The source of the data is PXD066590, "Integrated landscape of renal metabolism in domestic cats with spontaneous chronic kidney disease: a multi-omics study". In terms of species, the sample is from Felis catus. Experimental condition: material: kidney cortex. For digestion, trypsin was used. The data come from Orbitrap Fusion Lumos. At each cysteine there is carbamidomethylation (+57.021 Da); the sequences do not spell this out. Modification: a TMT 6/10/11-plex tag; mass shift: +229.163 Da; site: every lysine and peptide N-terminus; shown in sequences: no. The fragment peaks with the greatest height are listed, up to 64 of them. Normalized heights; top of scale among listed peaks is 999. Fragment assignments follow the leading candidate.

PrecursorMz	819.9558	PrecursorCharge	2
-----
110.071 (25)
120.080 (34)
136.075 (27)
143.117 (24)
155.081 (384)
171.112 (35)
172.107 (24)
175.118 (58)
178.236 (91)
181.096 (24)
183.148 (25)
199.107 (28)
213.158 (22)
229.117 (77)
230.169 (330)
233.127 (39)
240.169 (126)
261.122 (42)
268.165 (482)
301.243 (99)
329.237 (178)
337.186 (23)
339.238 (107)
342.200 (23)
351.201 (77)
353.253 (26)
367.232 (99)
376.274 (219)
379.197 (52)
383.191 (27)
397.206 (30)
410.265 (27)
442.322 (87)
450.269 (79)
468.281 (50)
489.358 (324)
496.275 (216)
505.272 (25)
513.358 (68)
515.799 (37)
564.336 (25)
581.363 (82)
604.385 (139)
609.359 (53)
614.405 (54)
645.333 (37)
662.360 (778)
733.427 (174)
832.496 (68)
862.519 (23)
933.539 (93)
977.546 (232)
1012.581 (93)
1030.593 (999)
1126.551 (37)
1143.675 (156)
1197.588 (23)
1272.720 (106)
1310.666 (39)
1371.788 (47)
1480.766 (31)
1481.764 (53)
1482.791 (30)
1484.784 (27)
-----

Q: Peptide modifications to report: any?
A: Nope.

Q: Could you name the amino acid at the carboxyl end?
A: R, that is, arginine.

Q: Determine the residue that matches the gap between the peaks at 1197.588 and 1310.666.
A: Measured gap 113.078 versus residue mass 113.084: a match to leucine or isoleucine (L/I).

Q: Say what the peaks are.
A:
ion	m/z
imm F	120.080
imm Y	136.075
y1	175.118
cleaved tag	230.169
a1	301.243
b1	329.237
b2	442.322
b3	513.358
b4	614.405
y6-NH3	645.333
y6	662.360
b6	862.519
b7	977.546
y10	1126.551
y11	1197.588
y12	1310.666

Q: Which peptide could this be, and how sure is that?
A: VLATTFDPYLGGR - 99%

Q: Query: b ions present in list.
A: b1, b2, b3, b4, b6 and b7.

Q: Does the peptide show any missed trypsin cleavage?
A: No.